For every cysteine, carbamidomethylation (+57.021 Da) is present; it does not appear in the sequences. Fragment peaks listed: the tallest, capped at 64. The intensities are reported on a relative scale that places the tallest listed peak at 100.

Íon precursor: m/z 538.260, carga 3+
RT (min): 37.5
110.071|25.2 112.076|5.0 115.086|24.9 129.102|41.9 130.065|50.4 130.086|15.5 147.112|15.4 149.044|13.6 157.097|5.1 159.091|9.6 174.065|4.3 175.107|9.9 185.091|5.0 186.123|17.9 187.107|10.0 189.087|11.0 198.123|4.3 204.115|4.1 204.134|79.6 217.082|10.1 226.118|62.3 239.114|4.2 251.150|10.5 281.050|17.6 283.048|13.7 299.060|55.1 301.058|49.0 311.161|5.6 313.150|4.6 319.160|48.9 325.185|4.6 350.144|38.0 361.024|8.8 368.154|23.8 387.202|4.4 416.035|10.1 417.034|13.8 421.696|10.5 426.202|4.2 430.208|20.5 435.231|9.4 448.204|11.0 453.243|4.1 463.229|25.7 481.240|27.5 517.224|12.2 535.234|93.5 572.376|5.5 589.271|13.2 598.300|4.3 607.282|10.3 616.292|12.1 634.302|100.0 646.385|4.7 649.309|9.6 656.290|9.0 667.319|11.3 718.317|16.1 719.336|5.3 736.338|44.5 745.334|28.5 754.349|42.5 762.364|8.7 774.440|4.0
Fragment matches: 147.112 -> y1+ +K | 204.134 -> y2+ +G | 319.160 -> y3+ +D | 448.204 -> y4+ +E | 535.234 -> y5+ +S | 634.302 -> y6+ +V | 762.364 -> y7+ +Q | 430.208 -> y8++ +P | 368.154 -> b3+ +ETH | 481.240 -> b4+ +L | 667.319 -> b5+ +W | 754.349 -> b6+ +S | 426.202 -> b7++ +P | 129.102 -> y1-H2O+ | 130.086 -> y1-NH3+ | 186.123 -> y2-H2O+ | 187.107 -> y2-NH3+ | 517.224 -> y5-H2O+ | 616.292 -> y6-H2O+ | 745.334 -> y7-NH3+ | 421.696 -> y8-NH3++ | 350.144 -> b3-H2O+ | 463.229 -> b4-H2O+ | 649.309 -> b5-H2O+ | 736.338 -> b6-H2O+ | 453.243 -> a4+ | 157.097 -> int. SP-CO | 185.091 -> int. SP | 189.087 -> int. SE-CO | 198.123 -> int. PQ-CO | 217.082 -> int. SE | 226.118 -> int. PQ | 239.114 -> int. TH | 251.150 -> int. HL | 313.150 -> int. SPQ | 325.185 -> int. PQV | 387.202 -> int. LWS | 656.290 -> int. PQVSED | 110.071 -> imm H | 159.091 -> imm W
Peptide: ETHLWSPQVSEDGK (confidence 90%)
Chemical formula: C70H105N19O25
Calculated monoisotopic mass: 1611.7529 Da
Intensity explained: 72%
Precursor neutral mass: 1611.758 Da
Residues whose order the peaks leave open: E1-H3

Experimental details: Taxonomy: Homo sapiens. MS/MS fragmentation: HCD.